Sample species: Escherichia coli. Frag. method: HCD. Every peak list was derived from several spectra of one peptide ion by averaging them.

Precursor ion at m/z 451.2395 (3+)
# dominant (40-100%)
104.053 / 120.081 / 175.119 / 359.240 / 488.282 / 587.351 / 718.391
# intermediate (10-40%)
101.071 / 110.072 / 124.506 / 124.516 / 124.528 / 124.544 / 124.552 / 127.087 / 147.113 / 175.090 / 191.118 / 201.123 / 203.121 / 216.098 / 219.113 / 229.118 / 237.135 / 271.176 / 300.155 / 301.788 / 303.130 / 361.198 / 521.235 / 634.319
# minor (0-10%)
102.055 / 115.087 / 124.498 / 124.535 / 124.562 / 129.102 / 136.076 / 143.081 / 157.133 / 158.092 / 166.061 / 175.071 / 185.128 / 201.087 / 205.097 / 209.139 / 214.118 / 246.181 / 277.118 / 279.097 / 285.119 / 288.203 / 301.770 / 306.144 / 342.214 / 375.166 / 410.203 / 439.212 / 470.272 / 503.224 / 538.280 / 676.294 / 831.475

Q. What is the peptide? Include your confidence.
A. FASSQLMVEAIR
Reliability: very high, 99%

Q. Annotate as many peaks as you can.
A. 101.071 (imm Q); 102.055 (imm E); 104.053 (imm M); 120.081 (imm F); 157.133 (int(AI-CO)); 158.092 (y1-NH3); 175.071 (int(SS)); 175.119 (y1); 185.128 (int(AI)); 191.118 (a2); 201.087 (int(EA)); 201.123 (int(VE-CO)); 216.098 (int(SQ)); 219.113 (b2); 229.118 (int(VE)); 271.176 (y2-NH3); 285.119 (int(SSQ-H2O)); 288.203 (y2); 300.155 (int(VEA)); 303.130 (int(SSQ)); 306.144 (b3); 342.214 (y3-NH3); 359.240 (y3); 375.166 (b4-H2O); 470.272 (y4-H2O); 488.282 (y4); 503.224 (b5-H2O); 521.235 (b5); 587.351 (y5); 634.319 (b6); 718.391 (y6); 831.475 (y7)

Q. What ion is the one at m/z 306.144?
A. The signal at m/z 306.144 corresponds to b3, namely the first 3 residues (FAS), charge 1+.

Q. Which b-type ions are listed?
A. b2, b3, b5 and b6.

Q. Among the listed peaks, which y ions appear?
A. y1, y2, y3, y4, y5, y6 and y7.

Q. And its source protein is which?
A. Thiazole synthase (thiG, P30139), residues 20 to 31.